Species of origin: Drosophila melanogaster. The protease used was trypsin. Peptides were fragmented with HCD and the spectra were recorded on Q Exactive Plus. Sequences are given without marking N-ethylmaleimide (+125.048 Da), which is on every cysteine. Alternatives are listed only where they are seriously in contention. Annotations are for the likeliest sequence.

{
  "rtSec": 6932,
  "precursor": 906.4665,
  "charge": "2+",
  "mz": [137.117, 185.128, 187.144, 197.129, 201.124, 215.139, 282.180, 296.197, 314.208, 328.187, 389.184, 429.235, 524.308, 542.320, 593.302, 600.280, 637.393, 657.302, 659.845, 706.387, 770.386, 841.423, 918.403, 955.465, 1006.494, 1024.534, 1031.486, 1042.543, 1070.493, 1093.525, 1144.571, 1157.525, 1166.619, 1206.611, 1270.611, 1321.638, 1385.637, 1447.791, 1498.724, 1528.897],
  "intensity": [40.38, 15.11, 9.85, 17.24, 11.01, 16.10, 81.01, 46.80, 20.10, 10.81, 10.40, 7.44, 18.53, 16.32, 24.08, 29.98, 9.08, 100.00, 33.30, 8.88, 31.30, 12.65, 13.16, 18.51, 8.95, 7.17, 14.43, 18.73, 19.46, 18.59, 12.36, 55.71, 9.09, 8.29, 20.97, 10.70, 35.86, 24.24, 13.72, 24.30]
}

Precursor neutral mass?
1810.918 Da, which is the difference m/z − 1.00728 multiplied by 2.

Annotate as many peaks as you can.
y6+: 657.302
y11+: 1157.525
b3-H2O+: 296.197
y13+: 1385.637
y7+: 770.386
y5+: 600.280
y6-CH4SO+: 593.302
y12+: 1270.611
b3+: 314.208
y10+: 1070.493
b10+: 1042.543
y11-CH4SO+: 1093.525
b5-H2O+: 524.308
y9+: 955.465
b2-H2O+: 197.129
b5+: 542.320
b2+: 215.139
y1+: 185.128
y14+: 1498.724
y8+: 841.423
internal TV: 201.124
internal VLD: 328.187
y13-CH4SO+: 1321.638
y3+: 389.184
a2+: 187.144
b6-H2O+: 637.393
y10-CH4SO+: 1006.494
y7-CH4SO+: 706.387
y12-CH4SO+: 1206.611
internal TVLD: 429.235
b10-H2O+: 1024.534

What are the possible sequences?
{"LTVLDLSDNALGPNGM(ox)R(+10)": "confident"}

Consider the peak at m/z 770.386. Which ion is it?
The peak at m/z 770.386 belongs to y7+, i.e. the last 7 residues (LGPNGMR), charge 1+.

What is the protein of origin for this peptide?
Ran GTPase-activating protein (RanGAP, Q9VIW3), residues 110 to 126; it is shared, with other genes numbering 1.

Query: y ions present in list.
y1, y3, y5, y6, y7, y8, y9, y10, y11, y12, y13 and y14.

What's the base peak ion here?
For m/z 657.302, the assignment is y6+: the last 6 residues (GPNGMR), charge 1+.